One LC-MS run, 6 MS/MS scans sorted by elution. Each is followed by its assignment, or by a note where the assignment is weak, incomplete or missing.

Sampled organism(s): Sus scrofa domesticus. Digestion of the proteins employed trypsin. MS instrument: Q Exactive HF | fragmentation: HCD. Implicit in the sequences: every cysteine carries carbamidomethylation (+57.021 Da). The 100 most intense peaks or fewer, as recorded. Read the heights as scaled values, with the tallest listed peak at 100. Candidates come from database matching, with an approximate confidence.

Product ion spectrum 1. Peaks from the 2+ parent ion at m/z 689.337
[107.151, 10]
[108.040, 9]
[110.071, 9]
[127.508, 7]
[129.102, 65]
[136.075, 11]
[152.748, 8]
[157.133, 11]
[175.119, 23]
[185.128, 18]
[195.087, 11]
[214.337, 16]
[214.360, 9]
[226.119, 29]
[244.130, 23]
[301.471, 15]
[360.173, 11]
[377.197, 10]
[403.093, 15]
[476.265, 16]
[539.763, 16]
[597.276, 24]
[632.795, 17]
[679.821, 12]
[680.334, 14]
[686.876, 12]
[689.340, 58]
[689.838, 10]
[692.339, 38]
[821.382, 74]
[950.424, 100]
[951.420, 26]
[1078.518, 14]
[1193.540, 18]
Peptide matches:
1. LADKEESEVAMR (very high, 99%)
Modified residues: none
Elemental formula: C56H96N16O22S
Share of listed intensity explained: 68%
Bond coverage: 9 of 11
Species: Sus scrofa
Residues the ladder does not order: S7-E8, A10-M11
Fragment ions: 157.133 [a2], 175.119 [y1], 185.128 [b2], 244.130 [internal-DK], 360.173 [y3-17], 377.197 [y3], 476.265 [y4], 539.763 [y9^2], 597.276 [y10^2], 632.795 [y11^2], 680.334 [prec-18^2], 689.340 [prec^2], 689.838 [prec^2 M+1], 692.339 [y6], 821.382 [y7], 950.424 [y8], 951.420 [y8 M+1], 1078.518 [y9], 1193.540 [y10]

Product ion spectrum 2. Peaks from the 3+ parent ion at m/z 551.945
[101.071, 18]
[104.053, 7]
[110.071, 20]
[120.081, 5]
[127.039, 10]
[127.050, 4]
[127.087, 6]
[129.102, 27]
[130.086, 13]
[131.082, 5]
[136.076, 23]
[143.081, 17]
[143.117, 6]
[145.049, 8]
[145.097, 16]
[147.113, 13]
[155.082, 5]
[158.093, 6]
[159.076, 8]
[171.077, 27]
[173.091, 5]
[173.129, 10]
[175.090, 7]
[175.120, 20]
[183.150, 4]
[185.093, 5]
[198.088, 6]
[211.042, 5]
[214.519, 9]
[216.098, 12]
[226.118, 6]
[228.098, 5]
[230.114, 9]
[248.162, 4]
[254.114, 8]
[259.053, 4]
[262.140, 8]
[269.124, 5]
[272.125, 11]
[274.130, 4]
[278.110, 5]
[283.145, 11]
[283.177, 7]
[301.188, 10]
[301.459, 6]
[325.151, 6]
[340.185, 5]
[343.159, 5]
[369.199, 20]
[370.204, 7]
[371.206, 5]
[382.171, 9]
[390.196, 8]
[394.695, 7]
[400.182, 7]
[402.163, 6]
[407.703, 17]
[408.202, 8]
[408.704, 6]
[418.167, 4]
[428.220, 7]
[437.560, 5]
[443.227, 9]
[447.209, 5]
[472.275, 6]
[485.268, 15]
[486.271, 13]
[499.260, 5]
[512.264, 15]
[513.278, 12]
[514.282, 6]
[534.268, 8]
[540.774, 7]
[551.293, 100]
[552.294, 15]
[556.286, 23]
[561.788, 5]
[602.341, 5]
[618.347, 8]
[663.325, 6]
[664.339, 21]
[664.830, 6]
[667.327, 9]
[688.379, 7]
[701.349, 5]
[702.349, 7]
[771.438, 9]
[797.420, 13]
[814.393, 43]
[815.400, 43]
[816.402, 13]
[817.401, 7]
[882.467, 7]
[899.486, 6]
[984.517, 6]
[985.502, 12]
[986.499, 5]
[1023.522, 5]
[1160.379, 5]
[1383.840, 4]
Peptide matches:
1. AGSISASGPELQGAGHSK (very high, 99%)
Modified residues: none
Elemental formula: C68H112N22O26
Share of listed intensity explained: 18%
Bond coverage: 9 of 17
Residues the ladder does not order: A1-S3, S5-S7, P9-E10, L11-Q12, G15-S17
Fragment ions: 101.071 [a2], 110.071 [Imm-H], 129.102 [y1-18], 130.086 [y1-17], 147.113 [y1], 198.088 [b3-18], 216.098 [b3], 428.220 [y4], 499.260 [y5], 512.264 [y10^2], 540.774 [y11^2], 556.286 [y6], 663.325 [y14^2], 797.420 [y8], 1023.522 [y10]

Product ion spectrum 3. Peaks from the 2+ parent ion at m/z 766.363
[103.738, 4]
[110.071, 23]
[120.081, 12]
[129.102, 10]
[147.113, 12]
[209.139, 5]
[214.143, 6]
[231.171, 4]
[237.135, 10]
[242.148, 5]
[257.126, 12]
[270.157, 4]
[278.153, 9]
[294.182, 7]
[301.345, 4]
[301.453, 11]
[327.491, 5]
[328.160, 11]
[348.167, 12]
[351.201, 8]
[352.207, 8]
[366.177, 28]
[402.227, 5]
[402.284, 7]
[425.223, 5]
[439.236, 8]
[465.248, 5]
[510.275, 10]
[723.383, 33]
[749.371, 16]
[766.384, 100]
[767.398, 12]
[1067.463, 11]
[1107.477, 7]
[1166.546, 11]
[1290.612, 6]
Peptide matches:
1. EVHVQAENAEFMK (high, 90%)
Modified residues: none
Elemental formula: C66H102N18O22S
Share of listed intensity explained: 31%
Bond coverage: 5 of 12
Residues the ladder does not order: E1-H3, Q5-E10
Fragment ions: 110.071 [Imm-H], 120.081 [Imm-F], 129.102 [y1-18], 147.113 [y1], 278.153 [y2], 348.167 [b3-18], 366.177 [b3], 425.223 [y3], 465.248 [b4], 1067.463 [y9], 1166.546 [y10]

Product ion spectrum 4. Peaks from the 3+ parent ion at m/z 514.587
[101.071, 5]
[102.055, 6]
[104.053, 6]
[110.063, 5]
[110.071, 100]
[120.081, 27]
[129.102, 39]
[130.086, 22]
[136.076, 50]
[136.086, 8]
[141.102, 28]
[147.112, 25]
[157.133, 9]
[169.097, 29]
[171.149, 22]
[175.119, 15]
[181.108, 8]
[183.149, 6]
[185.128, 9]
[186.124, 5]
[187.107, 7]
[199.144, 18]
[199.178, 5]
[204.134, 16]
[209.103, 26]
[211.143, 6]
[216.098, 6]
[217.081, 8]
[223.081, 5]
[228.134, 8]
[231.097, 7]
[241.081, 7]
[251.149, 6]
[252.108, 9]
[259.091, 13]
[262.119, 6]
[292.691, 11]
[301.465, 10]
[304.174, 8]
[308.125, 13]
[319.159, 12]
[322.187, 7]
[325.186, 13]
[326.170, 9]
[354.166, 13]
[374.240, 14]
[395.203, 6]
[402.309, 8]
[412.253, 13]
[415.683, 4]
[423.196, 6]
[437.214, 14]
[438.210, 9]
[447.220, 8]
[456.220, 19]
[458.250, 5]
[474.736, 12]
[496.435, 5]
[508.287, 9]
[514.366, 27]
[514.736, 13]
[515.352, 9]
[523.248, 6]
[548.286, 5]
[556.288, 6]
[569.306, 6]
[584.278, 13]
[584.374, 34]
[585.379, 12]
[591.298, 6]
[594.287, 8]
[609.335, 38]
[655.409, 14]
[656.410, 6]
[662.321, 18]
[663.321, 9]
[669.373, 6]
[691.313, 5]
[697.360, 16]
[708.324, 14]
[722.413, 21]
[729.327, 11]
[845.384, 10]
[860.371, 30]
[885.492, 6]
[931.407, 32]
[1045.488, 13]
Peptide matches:
1. HALDFIHNFNEGK (very high, 99%)
Modified residues: none
Elemental formula: C70H100N20O20
Share of listed intensity explained: 35%
Bond coverage: 10 of 12
Residues the ladder does not order: H1-A2, N10-E11
Fragment ions: 102.055 [Imm-E], 110.071 [Imm-H], 120.081 [Imm-F], 129.102 [y1-18], 130.086 [y1-17], 147.112 [y1], 181.108 [a2], 186.124 [y2-18], 187.107 [y2-17], 204.134 [y2], 209.103 [b2], 304.174 [b3-18], 322.187 [b3], 423.196 [y7^2], 437.214 [b4], 447.220 [y4], 474.736 [b8^2], 556.288 [a5], 584.278 [b5], 594.287 [y5], 669.373 [a6], 691.313 [y6-17], 697.360 [b6], 708.324 [y6], 845.384 [y7]
Likely also present: SGYITIGYR (2+), giving 175.119 [y1], 308.125 [b3], 395.203 [y3], 508.287 [y4], 609.335 [y5], 722.413 [y6]

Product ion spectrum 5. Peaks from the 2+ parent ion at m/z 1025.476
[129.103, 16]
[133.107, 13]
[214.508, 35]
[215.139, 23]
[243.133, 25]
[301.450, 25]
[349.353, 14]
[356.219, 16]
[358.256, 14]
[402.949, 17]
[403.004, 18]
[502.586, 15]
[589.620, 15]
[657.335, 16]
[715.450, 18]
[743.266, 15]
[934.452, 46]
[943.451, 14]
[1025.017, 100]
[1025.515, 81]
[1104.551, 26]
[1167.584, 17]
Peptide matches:
1. ELSGESDDLGISQDEQLSK (low, 60%)
2. something else (low, 40%)
Fragment ions: 129.103 [y1-18], 215.139 [a2], 243.133 [b2], 934.452 [y8], 1104.551 [y10]

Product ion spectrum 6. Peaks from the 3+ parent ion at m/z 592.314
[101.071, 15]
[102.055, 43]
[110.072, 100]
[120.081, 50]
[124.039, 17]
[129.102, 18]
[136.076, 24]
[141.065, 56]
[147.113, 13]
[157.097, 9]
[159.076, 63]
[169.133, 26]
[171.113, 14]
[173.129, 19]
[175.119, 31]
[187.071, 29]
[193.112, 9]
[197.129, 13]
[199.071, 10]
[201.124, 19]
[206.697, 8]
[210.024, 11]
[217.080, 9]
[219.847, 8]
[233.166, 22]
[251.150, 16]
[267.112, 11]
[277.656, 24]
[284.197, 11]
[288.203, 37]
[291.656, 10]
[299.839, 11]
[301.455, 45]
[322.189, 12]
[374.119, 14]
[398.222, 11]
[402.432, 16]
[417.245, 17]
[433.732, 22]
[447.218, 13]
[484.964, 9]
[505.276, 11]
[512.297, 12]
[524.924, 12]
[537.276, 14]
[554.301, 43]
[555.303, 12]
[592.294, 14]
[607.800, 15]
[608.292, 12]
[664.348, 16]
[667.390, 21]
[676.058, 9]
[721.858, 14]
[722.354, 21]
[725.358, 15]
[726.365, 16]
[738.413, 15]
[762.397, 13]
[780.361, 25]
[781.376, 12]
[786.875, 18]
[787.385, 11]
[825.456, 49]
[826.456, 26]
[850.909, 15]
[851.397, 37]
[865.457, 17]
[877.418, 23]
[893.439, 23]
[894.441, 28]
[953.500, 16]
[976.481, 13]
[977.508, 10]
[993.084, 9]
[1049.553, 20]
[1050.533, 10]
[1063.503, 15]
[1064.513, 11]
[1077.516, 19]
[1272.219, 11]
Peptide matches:
1. LGLVSLESVDSYSHLR (very high, 99%)
Modified residues: none
Elemental formula: C78H127N21O26
Share of listed intensity explained: 20%
Bond coverage: 8 of 15
Residues the ladder does not order: L1-G2, V4-S8, S11-Y12, S13-H14
Fragment ions: 102.055 [Imm-E], 110.072 [Imm-H], 136.076 [Imm-Y], 171.113 [b2], 175.119 [y1], 284.197 [b3], 288.203 [y2], 512.297 [y4], 762.397 [y6], 877.418 [y7], 976.481 [y8]